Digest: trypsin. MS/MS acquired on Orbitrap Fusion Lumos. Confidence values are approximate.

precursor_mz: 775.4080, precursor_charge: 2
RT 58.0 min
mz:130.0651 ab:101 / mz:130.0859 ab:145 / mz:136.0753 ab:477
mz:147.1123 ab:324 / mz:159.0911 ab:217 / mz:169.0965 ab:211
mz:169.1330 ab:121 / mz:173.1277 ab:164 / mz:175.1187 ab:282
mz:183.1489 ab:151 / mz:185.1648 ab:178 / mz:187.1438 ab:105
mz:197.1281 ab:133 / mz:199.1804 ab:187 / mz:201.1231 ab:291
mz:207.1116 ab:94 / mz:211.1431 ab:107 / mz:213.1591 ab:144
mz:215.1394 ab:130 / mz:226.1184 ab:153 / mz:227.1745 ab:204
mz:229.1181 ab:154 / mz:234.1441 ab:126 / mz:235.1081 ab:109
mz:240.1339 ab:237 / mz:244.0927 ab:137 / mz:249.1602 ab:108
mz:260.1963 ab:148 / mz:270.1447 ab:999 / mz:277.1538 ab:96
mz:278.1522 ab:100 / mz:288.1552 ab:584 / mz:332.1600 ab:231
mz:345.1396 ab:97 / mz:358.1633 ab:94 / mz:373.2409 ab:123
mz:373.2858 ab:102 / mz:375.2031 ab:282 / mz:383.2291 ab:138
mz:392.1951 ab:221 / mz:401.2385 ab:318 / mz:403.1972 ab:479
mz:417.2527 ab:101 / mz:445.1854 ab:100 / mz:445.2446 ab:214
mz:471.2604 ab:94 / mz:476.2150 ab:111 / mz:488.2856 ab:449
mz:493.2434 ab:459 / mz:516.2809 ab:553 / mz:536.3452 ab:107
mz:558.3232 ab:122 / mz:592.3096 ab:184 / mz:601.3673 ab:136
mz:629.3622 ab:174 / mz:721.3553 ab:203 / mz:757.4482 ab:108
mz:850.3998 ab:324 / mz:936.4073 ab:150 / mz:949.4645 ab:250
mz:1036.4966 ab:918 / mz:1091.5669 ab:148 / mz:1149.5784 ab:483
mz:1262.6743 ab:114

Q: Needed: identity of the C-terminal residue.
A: Residue: lysine (K).

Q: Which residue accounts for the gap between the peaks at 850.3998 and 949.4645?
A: The residue matching the gap of 99.0647 is valine (V), residue mass 99.0684.

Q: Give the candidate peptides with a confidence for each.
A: SSLLLSVEEVTNMK (confident, 99%)

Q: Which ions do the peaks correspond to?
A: b3-H2O 270.1447, y9 1036.4966, b3 288.1552, y10 1149.5784, y4 493.2434, y1 147.1123, y7 850.3998, b4 401.2385, int(SL) 201.1231, y8 949.4645, y3 392.1951, int(LL) 227.1745, y6 721.3553, int(LL-CO) 199.1804, y5 592.3096, int(SL-CO) 173.1277, int(VE) 229.1181, y1-NH3 130.0859, b4-H2O 383.2291, a4 373.2409, y11 1262.6743, y4-NH3 476.2150, y2 278.1522, int(VEE) 358.1633

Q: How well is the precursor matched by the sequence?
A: The m/z calculates to 775.4107, so the error is -3.5 ppm.

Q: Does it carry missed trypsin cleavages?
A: No missed cleavages.